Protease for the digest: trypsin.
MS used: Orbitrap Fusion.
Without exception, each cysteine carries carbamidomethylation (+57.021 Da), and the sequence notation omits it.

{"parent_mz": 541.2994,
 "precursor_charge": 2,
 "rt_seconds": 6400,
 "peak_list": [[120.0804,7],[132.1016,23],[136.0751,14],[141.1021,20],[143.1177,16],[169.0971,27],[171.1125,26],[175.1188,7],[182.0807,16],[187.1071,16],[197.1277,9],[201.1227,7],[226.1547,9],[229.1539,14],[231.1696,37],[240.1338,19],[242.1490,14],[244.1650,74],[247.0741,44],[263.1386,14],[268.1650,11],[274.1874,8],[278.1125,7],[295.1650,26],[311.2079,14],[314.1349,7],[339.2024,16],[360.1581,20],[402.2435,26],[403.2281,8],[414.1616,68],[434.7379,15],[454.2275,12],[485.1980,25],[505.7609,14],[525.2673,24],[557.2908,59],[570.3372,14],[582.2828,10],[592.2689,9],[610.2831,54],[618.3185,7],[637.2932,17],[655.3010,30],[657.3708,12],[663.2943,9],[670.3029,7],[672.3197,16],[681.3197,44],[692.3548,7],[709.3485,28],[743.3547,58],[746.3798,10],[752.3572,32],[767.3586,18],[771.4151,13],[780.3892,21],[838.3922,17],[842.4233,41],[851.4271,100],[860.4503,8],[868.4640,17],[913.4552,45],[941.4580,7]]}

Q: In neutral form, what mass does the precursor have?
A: The calculation (m/z − 1.00728) × 2 returns 1080.584 Da.

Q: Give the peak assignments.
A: 132.1016 = y1; 143.1177 = a2; 171.1125 = b2; 231.1696 = y2; 242.1490 = b3; 268.1650 = int(VAP); 311.2079 = a4; 339.2024 = b4; 414.1616 = int(PSGGD); 637.2932 = b8-H2O; 655.3010 = b8; 752.3572 = b9; 851.4271 = b10

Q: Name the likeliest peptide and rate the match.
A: AVAPSGGDPVVL - 0.99

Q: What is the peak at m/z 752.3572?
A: Peak at m/z 752.3572, assigned b9: the first 9 residues (AVAPSGGDP), charge 1+.

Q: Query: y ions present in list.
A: y1 and y2.

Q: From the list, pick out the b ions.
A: b2, b3, b4, b8, b9 and b10.